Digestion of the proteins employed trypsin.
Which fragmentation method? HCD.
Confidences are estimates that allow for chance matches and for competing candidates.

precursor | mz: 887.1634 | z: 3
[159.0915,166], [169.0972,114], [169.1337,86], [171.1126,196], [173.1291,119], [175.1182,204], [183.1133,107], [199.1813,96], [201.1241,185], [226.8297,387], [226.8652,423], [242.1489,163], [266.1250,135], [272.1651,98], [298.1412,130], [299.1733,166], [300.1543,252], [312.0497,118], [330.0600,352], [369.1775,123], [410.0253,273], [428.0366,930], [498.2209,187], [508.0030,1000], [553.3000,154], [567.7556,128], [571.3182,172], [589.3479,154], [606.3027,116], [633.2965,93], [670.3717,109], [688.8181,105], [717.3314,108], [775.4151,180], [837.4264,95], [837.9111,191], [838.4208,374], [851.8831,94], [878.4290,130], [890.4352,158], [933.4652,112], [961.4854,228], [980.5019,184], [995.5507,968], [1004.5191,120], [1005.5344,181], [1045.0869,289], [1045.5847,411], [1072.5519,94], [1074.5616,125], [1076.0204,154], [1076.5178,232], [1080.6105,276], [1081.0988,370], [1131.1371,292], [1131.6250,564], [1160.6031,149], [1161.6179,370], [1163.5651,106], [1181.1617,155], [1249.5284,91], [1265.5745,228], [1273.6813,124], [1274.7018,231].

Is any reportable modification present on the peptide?
None to report.

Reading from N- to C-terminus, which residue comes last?
R = arginine.

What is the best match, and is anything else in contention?
#1 LGEVTAVPGRPIPVAQLADADALMVR: confident

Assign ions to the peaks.
y1 175.1182; y5 589.3479; y7 775.4151; y8 890.4352; y9 961.4854; y10 1074.5616; y12 1273.6813; y19^2 995.5507; y20^2 1045.0869; y21^2 1080.6105; y22^2 1131.1371; b2 171.1126; b3 300.1543; b6 571.3182; b7 670.3717; b6-H2O 553.3000; a3 272.1651; VAQ internal 299.1733; y20^2 isotope 1045.5847

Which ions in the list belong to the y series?
y1, y5, y7, y8, y9, y10, y12, y19, y20, y21 and y22.

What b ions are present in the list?
b2, b3, b6 and b7.